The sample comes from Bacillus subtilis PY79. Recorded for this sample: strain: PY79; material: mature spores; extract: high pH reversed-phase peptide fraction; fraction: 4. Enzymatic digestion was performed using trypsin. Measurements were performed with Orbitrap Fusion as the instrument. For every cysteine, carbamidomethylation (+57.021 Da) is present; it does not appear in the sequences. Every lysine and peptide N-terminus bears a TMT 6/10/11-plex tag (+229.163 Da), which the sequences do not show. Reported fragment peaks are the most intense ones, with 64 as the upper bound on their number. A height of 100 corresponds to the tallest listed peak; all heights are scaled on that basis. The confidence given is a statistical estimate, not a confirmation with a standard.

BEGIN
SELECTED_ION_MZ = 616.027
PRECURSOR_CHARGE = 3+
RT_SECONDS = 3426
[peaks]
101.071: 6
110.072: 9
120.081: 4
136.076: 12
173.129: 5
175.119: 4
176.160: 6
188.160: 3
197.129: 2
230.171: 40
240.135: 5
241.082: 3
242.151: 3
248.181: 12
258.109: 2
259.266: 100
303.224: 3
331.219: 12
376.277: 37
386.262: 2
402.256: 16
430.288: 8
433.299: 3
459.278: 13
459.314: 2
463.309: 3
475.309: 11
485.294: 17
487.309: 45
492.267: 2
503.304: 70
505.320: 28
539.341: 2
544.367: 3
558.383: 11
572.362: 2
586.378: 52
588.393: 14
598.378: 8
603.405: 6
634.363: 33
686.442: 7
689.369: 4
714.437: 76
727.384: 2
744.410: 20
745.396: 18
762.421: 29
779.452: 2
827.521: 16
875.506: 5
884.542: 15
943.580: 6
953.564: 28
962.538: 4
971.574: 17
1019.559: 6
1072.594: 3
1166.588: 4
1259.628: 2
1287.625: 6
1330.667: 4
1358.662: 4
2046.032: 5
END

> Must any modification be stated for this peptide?
No, none.

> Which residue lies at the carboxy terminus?
Lysine, K.

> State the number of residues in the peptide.
Residues: 13.

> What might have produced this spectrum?
TVGVQLGSIQEEK
Probability correct: 99%

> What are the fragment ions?
376.277 (y1), 505.320 (y2), 634.363 (y3), 762.421 (y4), 875.506 (y5), 962.538 (y6), 1019.559 (y7), 331.219 (b1), 430.288 (b2), 487.309 (b3), 586.378 (b4), 714.437 (b5), 827.521 (b6), 884.542 (b7), 971.574 (b8), 744.410 (y4-H2O), 745.396 (y4-NH3), 953.564 (b8-H2O), 303.224 (a1), 459.314 (a3), 558.383 (a4), 686.442 (a5), 943.580 (a8), 242.151 (internal QL), 258.109 (internal QE), 101.071 (immonium Q), 230.171 (whole tag)

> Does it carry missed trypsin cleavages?
Count: 0.

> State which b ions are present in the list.
b1, b2, b3, b4, b5, b6, b7 and b8.